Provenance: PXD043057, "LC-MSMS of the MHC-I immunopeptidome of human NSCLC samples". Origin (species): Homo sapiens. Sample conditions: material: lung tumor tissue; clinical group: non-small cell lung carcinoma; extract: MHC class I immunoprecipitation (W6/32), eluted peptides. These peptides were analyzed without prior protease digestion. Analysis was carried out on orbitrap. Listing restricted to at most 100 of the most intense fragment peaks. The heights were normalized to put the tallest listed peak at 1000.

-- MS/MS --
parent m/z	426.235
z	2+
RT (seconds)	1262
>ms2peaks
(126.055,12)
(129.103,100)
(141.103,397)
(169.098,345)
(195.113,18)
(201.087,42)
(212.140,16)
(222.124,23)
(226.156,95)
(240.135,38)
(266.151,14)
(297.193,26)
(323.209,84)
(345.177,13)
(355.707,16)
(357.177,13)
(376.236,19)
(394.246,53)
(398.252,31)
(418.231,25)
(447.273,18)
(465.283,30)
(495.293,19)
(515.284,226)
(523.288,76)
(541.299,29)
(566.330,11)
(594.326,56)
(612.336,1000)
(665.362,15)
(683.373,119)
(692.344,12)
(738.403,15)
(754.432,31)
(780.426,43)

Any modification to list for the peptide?
Nope.

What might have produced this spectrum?
APAPPKAEA (95%)

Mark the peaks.
a2+ = 141.103 | b2+ = 169.098 | int(PP) = 195.113 | y2-H2O+ = 201.087 | a3+ = 212.140 | b3-H2O+ = 222.124 | int(PK) = 226.156 | b3+ = 240.135 | int(PAP) = 266.151 | int(PKA) = 297.193 | int(PPK) = 323.209 | int(APPK) = 394.246 | y4+ = 418.231 | y5+ = 515.284 | int(PPKAE) = 523.288 | y6-H2O+ = 594.326 | y6+ = 612.336 | y7-H2O+ = 665.362 | y7+ = 683.373 | y8+ = 780.426

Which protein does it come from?
Large ribosomal subunit protein uL23 (RPL23A, P62750), residues 9 to 17.

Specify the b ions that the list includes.
b2 and b3.